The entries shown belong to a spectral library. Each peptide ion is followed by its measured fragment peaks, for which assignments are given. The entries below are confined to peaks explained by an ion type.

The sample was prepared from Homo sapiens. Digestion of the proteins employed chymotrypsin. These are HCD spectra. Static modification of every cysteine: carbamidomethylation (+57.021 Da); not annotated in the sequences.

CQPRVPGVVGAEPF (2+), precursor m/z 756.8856
166.087/8 "y1";
228.135/2 "int(VGA)";
258.109/3 "int(GAE)";
263.140/100 "y2";
289.097/7 "b2";
357.178/3 "int(VGAE)";
374.172/2 "y3-H2O";
447.736/4 "b8²⁺";
497.270/4 "b9²⁺";
525.781/17 "b10²⁺";
542.251/2 "b4";
561.300/5 "b11²⁺";
613.326/3 "a5";
625.821/2 "b12²⁺";
641.321/7 "b5";
866.469/4 "a8";
894.464/17 "b8";
965.537/5 "a9";
993.532/15 "b9";
1050.554/6 "b10";
1093.596/5 "a11";
1121.591/14 "b11";
1222.639/21 "a12";
1224.676/7 "y12";
1233.612/2 "b12-NH3";
1250.634/95 "b12"
Confidence: confident, 99%

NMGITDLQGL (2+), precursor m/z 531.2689
132.102/45 "y1";
171.113/12 "y2-H2O";
189.124/79 "y2";
201.124/100 "int(DL-CO)";
218.096/26 "a2";
229.119/16 "int(DL)";
242.150/9 "int(LQ)";
246.091/40 "b2";
299.172/17 "y3-H2O";
300.156/8 "y3-NH3";
303.113/36 "b3";
317.183/8 "y3";
330.167/5 "int(ITD)";
387.188/9 "int(GITD)";
388.202/8 "a4";
416.197/17 "b4";
458.226/6 "int(TDLQ)";
500.218/6 "b5-NH3";
517.245/5 "b5";
614.261/9 "b6-H2O";
615.246/11 "b6-NH3";
628.331/5 "y6-H2O";
632.272/35 "b6";
717.361/5 "a7";
727.346/6 "b7-H2O";
728.330/9 "b7-NH3";
745.357/11 "b7";
873.414/5 "b8";
930.435/5 "b9"
Confidence: confident, 99%

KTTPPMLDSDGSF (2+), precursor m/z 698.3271
145.061/5 "int(GS)";
166.087/100 "y1";
203.067/6 "int(DS)";
212.140/12 "b2-H2O";
229.119/5 "int(LD)";
230.151/8 "b2";
235.109/8 "y2-H2O";
253.119/41 "y2";
260.089/10 "int(SDG)";
292.130/9 "y3-H2O";
310.141/6 "y3";
313.188/14 "b3-H2O";
326.155/5 "int(PPM)";
331.199/39 "b3";
347.121/5 "int(SDGS)";
375.116/5 "int(DSDG)";
439.240/8 "int(PPML)";
457.214/4 "int(PMLD)";
512.201/5 "y5";
554.266/24 "int(PPMLD)";
563.268/4 "b11-H2O²⁺";
572.274/5 "b11²⁺";
606.785/9 "b12-H2O²⁺";
609.218/6 "y6-H2O";
615.790/6 "b12²⁺";
627.228/4 "y6";
656.347/23 "b6";
740.313/6 "y7";
751.420/6 "b7-H2O";
769.431/27 "b7";
884.458/21 "b8";
968.407/9 "y9";
971.490/7 "b9";
1047.449/15 "y10-H2O";
1065.460/58 "y10";
1086.517/19 "b10";
1125.529/7 "b11-H2O";
1143.539/23 "b11";
1212.561/17 "b12-H2O";
1230.572/25 "b12"
Confidence: confident, 99%

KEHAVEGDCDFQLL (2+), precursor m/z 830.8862
209.104/3 "int(HA)";
214.156/3 "int(QL-CO)";
240.135/3 "b2-H2O";
242.151/4 "int(QL)";
245.187/18 "y2";
258.146/3 "b2";
276.066/5 "int(DC)";
276.135/12 "int(FQ)";
355.235/8 "y3-H2O";
373.246/4 "y3";
391.163/3 "int(DFQ)";
395.205/8 "b3";
423.135/3 "int(CDF)";
437.216/3 "int(EHAV)";
448.115/4 "int(GDCD)";
466.243/10 "b4";
537.317/3 "a5";
551.194/4 "int(CDFQ)";
562.230/4 "b10-H2O²⁺";
565.312/25 "b5";
571.235/41 "b10²⁺";
635.765/7 "b11-H2O²⁺";
644.770/38 "b11²⁺";
676.344/3 "b6-H2O";
694.355/19 "b6";
699.794/13 "b12-H2O²⁺";
700.289/17 "b12-NH3²⁺";
708.799/100 "b12²⁺";
756.336/6 "b13-H2O²⁺";
756.831/8 "b13-NH3²⁺";
765.341/40 "b13²⁺";
822.379/4 "precursor-NH3²⁺";
866.404/14 "b8";
1026.435/7 "b9";
1123.451/4 "b10-H2O";
1141.462/33 "b10";
1260.536/4 "a11";
1270.519/4 "b11-H2O";
1288.531/37 "b11";
1416.590/27 "b12"
Confidence: confident, 99%

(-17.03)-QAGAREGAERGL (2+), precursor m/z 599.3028
132.102/10 "y1";
189.124/24 "y2";
283.141/16 "a4";
311.136/13 "b4";
328.199/23 "y3-NH3";
345.225/36 "y3";
435.726/14 "y8-NH3²⁺";
450.210/9 "b5-NH3";
467.237/19 "b5";
474.268/12 "y4";
499.757/6 "y10-NH3²⁺";
505.246/100 "b10²⁺";
508.269/6 "y10²⁺";
525.243/19 "b11-NH3²⁺";
533.756/15 "b11²⁺";
545.306/11 "y5";
568.285/11 "a6";
579.254/8 "b6-NH3";
590.298/42 "precursor-H2O²⁺";
596.281/21 "b6";
602.327/64 "y6";
636.276/8 "b7-NH3";
653.302/13 "b7";
696.345/6 "a8";
713.359/11 "y7-H2O";
724.339/34 "b8";
731.370/62 "y7";
825.386/13 "a9";
853.381/66 "b9";
870.444/23 "y8-NH3";
992.456/31 "b10-NH3";
1049.478/24 "b11-NH3"
Confidence: confident, 99%

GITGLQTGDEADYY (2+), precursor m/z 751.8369
136.076/100 "Imm-Y";
143.118/6 "a2";
171.113/6 "b2";
182.082/38 "y1";
245.078/2 "int(DE)";
251.103/12 "int(DY-CO)";
272.161/7 "b3";
279.099/5 "int(DY)";
311.173/5 "b4-H2O";
316.115/3 "int(DEA)";
329.183/8 "b4";
345.146/24 "y2";
400.221/5 "int(TGLQ)";
414.273/12 "a5";
424.257/2 "b5-H2O";
442.268/10 "b5";
531.207/2 "y4";
542.332/4 "a6";
552.316/3 "b6-H2O";
570.327/8 "b6";
653.364/4 "b7-H2O";
671.375/7 "b7";
843.424/4 "b9";
954.456/3 "b10-H2O";
972.467/6 "b10";
1025.493/3 "b11-H2O";
1043.504/3 "b11";
1140.520/8 "b12-H2O";
1158.531/27 "b12";
1303.584/2 "b13-H2O"
Confidence: confident, 99%